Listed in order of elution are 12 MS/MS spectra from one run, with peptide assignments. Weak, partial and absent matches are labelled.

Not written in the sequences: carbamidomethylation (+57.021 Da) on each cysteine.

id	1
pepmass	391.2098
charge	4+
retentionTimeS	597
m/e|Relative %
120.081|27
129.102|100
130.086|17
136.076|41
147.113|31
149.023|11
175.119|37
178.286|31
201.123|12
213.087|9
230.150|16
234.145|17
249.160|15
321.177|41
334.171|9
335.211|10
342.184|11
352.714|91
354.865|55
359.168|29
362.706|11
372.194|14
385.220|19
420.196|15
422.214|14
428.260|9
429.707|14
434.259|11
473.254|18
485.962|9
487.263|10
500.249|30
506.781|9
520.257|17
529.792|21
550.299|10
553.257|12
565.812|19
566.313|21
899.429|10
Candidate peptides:
1. TKPDVCKEGLLSSK (confidence 0.90)
Bond coverage: 5 of 13; Protein: Lysine-specific demethylase 3A (Kdm3a, Q6PCM1)
What each peak is:
mz,ion
129.10,y(1)-H2O
130.09,y(1)-NH3
147.11,y(1)
230.15,b(2)
234.15,y(2)
321.18,y(3)
434.26,y(4)

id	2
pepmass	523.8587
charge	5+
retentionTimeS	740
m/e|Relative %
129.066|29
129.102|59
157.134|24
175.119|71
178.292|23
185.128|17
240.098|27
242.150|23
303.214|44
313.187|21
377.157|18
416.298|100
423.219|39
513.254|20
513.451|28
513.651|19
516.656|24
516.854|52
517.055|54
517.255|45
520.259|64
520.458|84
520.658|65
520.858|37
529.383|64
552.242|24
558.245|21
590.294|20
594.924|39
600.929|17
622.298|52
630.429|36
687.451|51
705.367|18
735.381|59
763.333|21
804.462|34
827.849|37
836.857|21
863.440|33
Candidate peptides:
1. KCLAVYQPEEATNFTLAGCVSTR (confidence 0.60)
What each peak is:
mz,ion
175.12,y(1)
242.15,int LAG
423.22,b(7)-H2O^2
520.26,p-H2O^5
520.46,p-NH3^5
520.66,p-NH3^5 iso1
520.86,p-NH3^5 iso2
622.30,y(5)
735.38,b(6)
863.44,b(7)

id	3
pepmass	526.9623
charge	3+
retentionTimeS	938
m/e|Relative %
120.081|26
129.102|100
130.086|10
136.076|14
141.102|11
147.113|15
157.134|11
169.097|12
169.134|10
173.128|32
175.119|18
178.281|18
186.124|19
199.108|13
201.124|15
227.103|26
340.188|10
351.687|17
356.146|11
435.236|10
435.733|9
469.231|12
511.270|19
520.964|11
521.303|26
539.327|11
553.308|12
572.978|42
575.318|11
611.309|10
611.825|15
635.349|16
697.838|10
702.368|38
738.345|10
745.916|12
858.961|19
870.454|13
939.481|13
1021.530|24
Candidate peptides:
1. IQKPELPAPELESK (confidence 0.60)
What each peak is:
mz,ion
129.10,y(1)-H2O
130.09,y(1)-NH3
147.11,y(1)
351.69,y(6)^2
435.73,y(8)^2
520.96,p-H2O^3
702.37,y(6)
870.45,y(8)

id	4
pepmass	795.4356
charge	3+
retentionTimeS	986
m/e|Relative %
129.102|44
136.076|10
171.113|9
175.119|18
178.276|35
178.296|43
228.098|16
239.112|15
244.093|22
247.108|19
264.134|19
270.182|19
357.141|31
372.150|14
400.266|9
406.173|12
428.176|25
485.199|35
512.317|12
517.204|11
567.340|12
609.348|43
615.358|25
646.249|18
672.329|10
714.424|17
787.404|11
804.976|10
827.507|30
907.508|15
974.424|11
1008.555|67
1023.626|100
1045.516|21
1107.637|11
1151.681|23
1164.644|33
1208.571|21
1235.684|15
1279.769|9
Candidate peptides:
1. QYNQEITDLKQPVLVSQPKR (confidence 0.99)
Bond coverage: 10 of 19; Protein: Piwi-like protein 1 (Piwil1, Q9JMB7)
What each peak is:
mz,ion
136.08,immonium Y
175.12,y(1)
264.13,a(2)
372.15,int NQE
400.27,y(3)
406.17,b(3)
512.32,y(9)^2
517.20,b(4)-NH3
567.34,y(10)-H2O^2
615.36,y(5)
646.25,b(5)-NH3
672.33,b(11)-H2O^2
714.42,y(6)
804.98,y(14)^2
827.51,y(7)
974.42,b(8)-H2O
1023.63,y(9)
1151.68,y(10)
1279.77,y(11)

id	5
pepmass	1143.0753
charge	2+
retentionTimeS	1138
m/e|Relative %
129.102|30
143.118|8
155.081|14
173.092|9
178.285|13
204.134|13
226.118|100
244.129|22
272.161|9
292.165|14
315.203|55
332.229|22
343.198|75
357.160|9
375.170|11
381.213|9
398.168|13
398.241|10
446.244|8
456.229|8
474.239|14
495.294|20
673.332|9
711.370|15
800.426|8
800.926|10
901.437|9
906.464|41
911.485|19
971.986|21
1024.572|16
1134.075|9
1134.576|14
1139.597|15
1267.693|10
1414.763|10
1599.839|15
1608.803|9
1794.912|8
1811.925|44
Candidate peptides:
1. ATAVMPDGQFKDISLSEYKGK (confidence 0.99)
Bond coverage: 14 of 20; Protein: Peroxiredoxin-1 (Prdx1, P35700)
What each peak is:
mz,ion
129.10,y(1)-H2O
155.08,b(2)-H2O
173.09,b(2)
204.13,y(2)
226.12,b(3)-H2O
244.13,b(3)
272.16,int TAV
292.17,int YK
315.20,y(3)-NH3
332.23,y(3)
343.20,b(4)
398.17,int PDGQ
446.24,a(5)
456.23,b(5)-H2O
474.24,b(5)
495.29,y(4)
673.33,int PDGQFK
711.37,y(6)
800.43,y(14)^2
800.93,y(14)^2 iso1
906.46,y(16)^2
911.49,y(8)
971.99,y(17)^2
1024.57,y(9)
1134.08,p-H2O^2
1134.58,p-NH3^2
1139.60,y(10)
1267.69,y(11)
1414.76,y(12)
1599.84,y(14)
1811.93,y(16)

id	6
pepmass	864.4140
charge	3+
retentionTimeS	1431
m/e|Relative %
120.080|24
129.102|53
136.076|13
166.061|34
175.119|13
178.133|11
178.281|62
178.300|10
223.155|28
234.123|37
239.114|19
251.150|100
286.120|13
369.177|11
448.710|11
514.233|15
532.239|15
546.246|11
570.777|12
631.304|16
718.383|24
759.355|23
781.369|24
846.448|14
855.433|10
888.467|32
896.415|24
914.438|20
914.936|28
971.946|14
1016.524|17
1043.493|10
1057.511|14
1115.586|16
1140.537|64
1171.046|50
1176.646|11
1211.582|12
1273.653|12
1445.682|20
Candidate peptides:
1. LHPMGIDGPIDSFAPFHNVNCPR (confidence 0.99)
Bond coverage: 11 of 22; Protein: Cleavage and polyadenylation specificity factor subunit 1 (Cpsf1, Q9EPU4)
What each peak is:
mz,ion
120.08,immonium F
175.12,y(1)
223.16,a(2)
251.15,b(2)
286.12,int PMG
448.71,y(7)^2
514.23,int PMGID
546.25,y(4)
570.78,y(9)^2
759.36,y(6)
896.42,y(7)
914.44,y(16)^2
914.94,y(16)^2 iso1
971.95,y(17)^2
1043.49,y(8)
1140.54,y(9)
1171.05,y(21)^2
1211.58,y(10)
1445.68,y(12)

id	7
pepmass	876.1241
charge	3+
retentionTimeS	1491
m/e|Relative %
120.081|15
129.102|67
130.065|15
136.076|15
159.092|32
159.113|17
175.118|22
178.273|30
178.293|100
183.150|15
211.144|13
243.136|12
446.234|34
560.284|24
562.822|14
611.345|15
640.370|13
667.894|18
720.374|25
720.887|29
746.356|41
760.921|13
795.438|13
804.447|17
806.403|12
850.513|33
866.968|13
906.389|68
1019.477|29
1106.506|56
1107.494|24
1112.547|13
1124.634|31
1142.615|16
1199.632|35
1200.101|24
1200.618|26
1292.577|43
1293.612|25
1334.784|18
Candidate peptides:
1. VKIERPGGSLSPIWSICWNPSSR (confidence 0.99)
Bond coverage: 11 of 22; Protein: Intraflagellar transport protein 122 homolog (Ift122, E9Q9G8)
What each peak is:
mz,ion
159.09,immonium W
175.12,y(1)
211.14,b(2)-NH3
446.23,y(4)
560.28,y(5)
562.82,b(11)^2
611.35,b(12)^2
667.89,b(13)^2
746.36,y(6)
760.92,b(14)^2
795.44,b(15)-H2O^2
804.45,b(15)^2
906.39,y(7)
1019.48,y(8)
1106.51,y(9)
1124.63,b(11)
1200.10,y(21)^2
1292.58,y(10)
1334.78,b(13)

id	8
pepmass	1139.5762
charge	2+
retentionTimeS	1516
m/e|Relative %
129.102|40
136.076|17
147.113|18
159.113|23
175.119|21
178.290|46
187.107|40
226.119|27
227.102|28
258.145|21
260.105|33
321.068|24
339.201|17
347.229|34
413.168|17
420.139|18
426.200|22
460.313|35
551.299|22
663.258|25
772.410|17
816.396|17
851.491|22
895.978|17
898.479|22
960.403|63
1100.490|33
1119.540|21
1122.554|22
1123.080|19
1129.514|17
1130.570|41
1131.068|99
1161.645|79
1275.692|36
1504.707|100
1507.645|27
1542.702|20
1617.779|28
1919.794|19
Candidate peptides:
1. QMIDCLNKNPNVDYLLSIK (confidence 0.90)
Bond coverage: 9 of 18; Protein: Serine/threonine-protein kinase 31 (Stk31, Q99MW1)
What each peak is:
mz,ion
129.10,y(1)-H2O
136.08,immonium Y
147.11,y(1)
260.11,b(2)
347.23,y(3)
426.20,int PNVD
460.31,y(4)
851.49,y(7)
895.98,y(15)^2
1100.49,b(9)-NH3
1130.57,p-H2O^2
1131.07,p-NH3^2
1161.65,y(10)
1275.69,y(11)
1542.70,b(13)

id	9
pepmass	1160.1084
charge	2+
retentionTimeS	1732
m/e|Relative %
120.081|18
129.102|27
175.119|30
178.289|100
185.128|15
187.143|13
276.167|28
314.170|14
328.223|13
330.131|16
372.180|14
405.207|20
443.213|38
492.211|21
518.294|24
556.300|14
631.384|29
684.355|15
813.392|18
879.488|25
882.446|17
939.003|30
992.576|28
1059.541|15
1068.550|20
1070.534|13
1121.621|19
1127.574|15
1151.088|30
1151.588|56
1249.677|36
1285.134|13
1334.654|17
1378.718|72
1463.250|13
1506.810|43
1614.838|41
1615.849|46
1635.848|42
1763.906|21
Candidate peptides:
1. LAEELQEKEQELTFLLETR (confidence 0.99)
Bond coverage: 16 of 18; Protein: Synaptonemal complex protein 1 (Sycp1, Q62209)
What each peak is:
mz,ion
120.08,immonium F
175.12,y(1)
185.13,b(2)
276.17,y(2)
314.17,b(3)
330.13,int AEE
405.21,y(3)
443.21,b(4)
518.29,y(4)
556.30,b(5)
631.38,y(5)
684.36,b(6)
813.39,b(7)
879.49,y(7)
882.45,y(14)^2
939.00,y(15)^2
992.58,y(8)
1059.54,y(17)-NH3^2
1070.53,b(9)
1121.62,y(9)
1151.09,p-H2O^2
1151.59,p-NH3^2
1249.68,y(10)
1378.72,y(11)
1506.81,y(12)
1635.85,y(13)
1763.91,y(14)

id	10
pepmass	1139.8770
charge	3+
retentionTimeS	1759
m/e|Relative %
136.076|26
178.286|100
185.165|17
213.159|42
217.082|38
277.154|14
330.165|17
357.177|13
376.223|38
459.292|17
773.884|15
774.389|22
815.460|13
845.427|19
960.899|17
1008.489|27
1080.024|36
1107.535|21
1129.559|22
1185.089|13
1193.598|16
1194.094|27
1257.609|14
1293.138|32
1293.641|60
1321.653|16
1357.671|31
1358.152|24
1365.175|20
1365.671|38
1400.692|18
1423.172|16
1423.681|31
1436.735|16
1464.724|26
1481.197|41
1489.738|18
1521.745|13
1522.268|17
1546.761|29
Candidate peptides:
1. SELQDMEAQQVSEAESAREQLQDLQDQIAK (confidence 0.90)
Bond coverage: 11 of 29; Protein: Golgin subfamily A member 5 (Golga5, Q9QYE6)
What each peak is:
mz,ion
217.08,b(2)
330.17,b(3)
357.18,int LQD
459.29,y(4)
815.46,y(7)
1080.02,y(19)^2
1129.56,y(20)^2
1185.09,y(21)-NH3^2
1193.60,y(21)^2
1194.09,y(21)^2 iso1
1257.61,y(22)^2
1293.14,y(23)^2
1293.64,y(23)^2 iso1
1357.67,y(24)^2
1423.17,y(25)^2
1423.68,y(25)^2 iso1

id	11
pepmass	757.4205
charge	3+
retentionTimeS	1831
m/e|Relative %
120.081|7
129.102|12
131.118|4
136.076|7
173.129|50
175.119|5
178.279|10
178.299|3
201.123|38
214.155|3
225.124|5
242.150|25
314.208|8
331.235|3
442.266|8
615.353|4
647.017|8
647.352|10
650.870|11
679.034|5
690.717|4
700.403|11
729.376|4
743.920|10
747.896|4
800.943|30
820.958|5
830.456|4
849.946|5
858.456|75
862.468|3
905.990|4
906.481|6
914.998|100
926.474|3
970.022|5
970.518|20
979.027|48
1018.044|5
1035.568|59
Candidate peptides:
1. TVLQIDNSVASALEGINRITR (confidence 0.99)
Bond coverage: 10 of 20; Protein: Mitochondrial import receptor subunit TOM34 (Tomm34, Q9CYG7)
What each peak is:
mz,ion
173.13,a(2)
175.12,y(1)
201.12,b(2)
214.16,int LQ-CO
242.15,int LQ
314.21,b(3)
442.27,b(4)
615.35,y(11)^2
650.87,y(12)^2
690.72,y(19)^3
700.40,y(13)^2
743.92,y(14)^2
800.94,y(15)^2
849.95,y(16)-NH3^2
858.46,y(16)^2
905.99,y(17)-H2O^2
906.48,y(17)-NH3^2
915.00,y(17)^2
970.02,y(18)-H2O^2
970.52,b(9)
979.03,y(18)^2
1035.57,y(19)^2

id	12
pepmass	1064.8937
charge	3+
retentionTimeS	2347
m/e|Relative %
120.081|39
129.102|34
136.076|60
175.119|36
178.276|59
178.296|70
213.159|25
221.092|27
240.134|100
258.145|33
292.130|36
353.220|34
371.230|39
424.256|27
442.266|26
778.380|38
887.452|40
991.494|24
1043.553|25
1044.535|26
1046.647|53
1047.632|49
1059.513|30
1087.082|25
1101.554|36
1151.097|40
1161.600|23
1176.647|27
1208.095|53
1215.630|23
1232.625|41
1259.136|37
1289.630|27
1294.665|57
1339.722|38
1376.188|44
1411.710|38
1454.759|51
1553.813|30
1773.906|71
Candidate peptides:
1. ASVLAYASEESVLVGYVDYGNFEILSLKR (confidence 0.90)
Bond coverage: 12 of 28; Protein: Tudor domain-containing protein 1 (Tdrd1, Q99MV1)
What each peak is:
mz,ion
120.08,immonium F
136.08,immonium Y
175.12,y(1)
213.16,int VL
221.09,int GY
240.13,b(3)-H2O
258.15,b(3)
353.22,b(4)-H2O
371.23,b(4)
424.26,b(5)-H2O
442.27,b(5)
887.45,y(15)^2
1151.10,y(20)^2
1215.63,y(21)^2
1259.14,y(22)^2
1294.67,y(23)^2
1339.72,y(11)
1376.19,y(24)^2
1411.71,y(25)^2
1454.76,y(12)
1553.81,y(13)
1773.91,y(15)

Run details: Source species: Mus musculus. The study asks how the NMD endonuclease SMG6 acts in male germ cells and whether it links to the chromatoid body and the piRNA pathway. Testis lysates from adult mice were immunoprecipitated with anti-SMG6, anti-SMG7 or rabbit IgG control, and the bound proteins were identified by mass spectrometry. Adult mouse testis lysate in nondenaturing buffer; IP with anti-SMG6, anti-SMG7 or rabbit IgG on Dynabeads Protein G; washed; nanoLC (C18, 30 min gradient) Orbitrap MS with HCD data-dependent acquisition. Sample conditions: material: chromatoid body from testis; genotype: control (Smg6 floxed, Ngn3-Cre negative); extract: DDX4 immunoprecipitation (chromatoid body isolation). The proteins underwent trypsin digestion. For these measurements the instrument was LTQ Orbitrap Elite and fragmentation was done by HCD.